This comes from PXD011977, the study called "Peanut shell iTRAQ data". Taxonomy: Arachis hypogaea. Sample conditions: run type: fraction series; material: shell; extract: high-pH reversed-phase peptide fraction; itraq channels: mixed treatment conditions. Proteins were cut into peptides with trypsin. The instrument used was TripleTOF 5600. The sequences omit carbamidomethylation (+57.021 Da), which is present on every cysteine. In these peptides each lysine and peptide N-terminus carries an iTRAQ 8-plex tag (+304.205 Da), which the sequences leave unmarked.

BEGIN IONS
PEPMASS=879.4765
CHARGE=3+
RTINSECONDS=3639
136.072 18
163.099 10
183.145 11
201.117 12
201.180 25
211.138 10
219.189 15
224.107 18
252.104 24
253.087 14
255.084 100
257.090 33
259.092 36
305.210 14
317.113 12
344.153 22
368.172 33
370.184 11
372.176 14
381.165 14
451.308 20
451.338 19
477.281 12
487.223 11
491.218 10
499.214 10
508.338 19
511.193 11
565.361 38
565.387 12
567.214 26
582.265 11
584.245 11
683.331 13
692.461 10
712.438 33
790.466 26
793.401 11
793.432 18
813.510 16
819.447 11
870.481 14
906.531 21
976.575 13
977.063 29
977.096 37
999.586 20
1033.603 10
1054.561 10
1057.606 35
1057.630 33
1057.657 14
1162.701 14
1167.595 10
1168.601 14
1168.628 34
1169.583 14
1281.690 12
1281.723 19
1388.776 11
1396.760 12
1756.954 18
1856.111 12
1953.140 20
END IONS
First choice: IMEDLFDLDQLESAFGGK (prob. 90%)
Modified residues: only the fixed ones
Molecular formula: C104[13C]14H186N26[15N]2O37S
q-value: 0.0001
Neutral mass: 2635.408 Da
Order not fixed by the main ion series: I1-D4, L5-D7, D9-A14, G17-K18
Ion assignments: [(508.34, "y2"), (565.36, "y3"), (712.44, "y4"), (793.40, "b4"), (1168.60, "b7"), (1281.69, "b8")]